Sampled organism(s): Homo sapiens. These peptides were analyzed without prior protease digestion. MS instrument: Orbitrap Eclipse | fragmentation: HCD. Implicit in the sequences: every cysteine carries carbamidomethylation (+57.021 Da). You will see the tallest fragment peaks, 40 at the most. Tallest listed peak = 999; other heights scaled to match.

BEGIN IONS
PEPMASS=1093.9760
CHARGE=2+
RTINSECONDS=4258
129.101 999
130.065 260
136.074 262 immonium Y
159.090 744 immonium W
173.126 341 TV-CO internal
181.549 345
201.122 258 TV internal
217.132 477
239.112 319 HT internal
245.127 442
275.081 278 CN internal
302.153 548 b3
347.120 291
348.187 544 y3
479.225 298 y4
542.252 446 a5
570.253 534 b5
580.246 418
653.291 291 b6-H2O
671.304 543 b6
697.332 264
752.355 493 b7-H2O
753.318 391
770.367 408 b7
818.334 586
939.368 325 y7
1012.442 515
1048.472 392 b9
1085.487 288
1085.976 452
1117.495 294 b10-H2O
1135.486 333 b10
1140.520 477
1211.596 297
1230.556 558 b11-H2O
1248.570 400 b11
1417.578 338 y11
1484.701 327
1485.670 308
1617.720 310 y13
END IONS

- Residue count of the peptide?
  Length: 18 residues.

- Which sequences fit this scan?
  - GLMMHTVYDSIWCNMKSN (confidence 99%)

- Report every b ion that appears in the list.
  b3, b5, b6, b7, b9, b10 and b11.

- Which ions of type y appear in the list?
  y3, y4, y7, y11 and y13.

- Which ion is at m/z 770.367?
  The ion b7 gives the peak at m/z 770.367; it corresponds to the first 7 residues (GLMMHTV), charge 1+.